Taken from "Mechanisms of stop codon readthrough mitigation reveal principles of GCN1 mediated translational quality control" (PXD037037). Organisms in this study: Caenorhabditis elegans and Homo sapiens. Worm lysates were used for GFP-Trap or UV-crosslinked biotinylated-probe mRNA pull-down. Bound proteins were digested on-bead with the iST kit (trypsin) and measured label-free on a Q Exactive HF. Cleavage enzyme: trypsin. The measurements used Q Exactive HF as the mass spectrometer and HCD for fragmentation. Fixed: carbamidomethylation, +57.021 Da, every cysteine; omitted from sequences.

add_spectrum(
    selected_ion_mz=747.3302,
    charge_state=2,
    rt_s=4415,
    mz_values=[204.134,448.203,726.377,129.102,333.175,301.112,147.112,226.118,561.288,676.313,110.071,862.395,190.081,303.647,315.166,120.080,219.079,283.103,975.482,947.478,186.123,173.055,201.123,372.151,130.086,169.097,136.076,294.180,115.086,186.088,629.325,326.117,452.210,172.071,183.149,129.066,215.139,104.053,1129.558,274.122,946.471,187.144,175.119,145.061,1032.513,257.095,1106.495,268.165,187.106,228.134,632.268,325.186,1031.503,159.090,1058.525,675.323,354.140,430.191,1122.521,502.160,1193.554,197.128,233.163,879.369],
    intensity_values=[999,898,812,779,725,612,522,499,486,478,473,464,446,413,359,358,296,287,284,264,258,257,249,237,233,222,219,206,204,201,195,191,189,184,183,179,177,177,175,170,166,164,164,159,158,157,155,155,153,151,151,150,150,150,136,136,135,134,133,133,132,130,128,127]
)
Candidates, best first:
* DGQAM(ox)LWDLN(deam)EGK [secure, 99%]
Modified residues: oxidation on M5 and deamidation on N10 | Chemical formula: C63H96N16O24S | Precursor error: -3.1 ppm | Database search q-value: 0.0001
Peak identities:
| m/z | ion |
|---|---|
| 147.112 | y(1) |
| 204.134 | y(2) |
| 333.175 | y(3) |
| 448.203 | y(4) |
| 561.288 | y(5) |
| 676.313 | y(6) |
| 862.395 | y(7) |
| 975.482 | y(8) |
| 1122.521 | y(9) |
| 1193.554 | y(10) |
| 173.055 | b(2) |
| 301.112 | b(3) |
| 372.151 | b(4) |
| 632.268 | b(6) |
| 129.102 | y(1)-H2O |
| 130.086 | y(1)-NH3 |
| 186.123 | y(2)-H2O |
| 187.106 | y(2)-NH3 |
| 315.166 | y(3)-H2O |
| 430.191 | y(4)-H2O |
| 1129.558 | y(10)-CH4SO |
| 283.103 | b(3)-H2O |
| 354.140 | b(4)-H2O |
| 502.160 | b(5)-NH3 |
| 145.061 | a(2) |
| 186.088 | internal GQ |
| 219.079 | internal AM(ox) |
| 104.053 | immonium M |
| 159.090 | immonium W |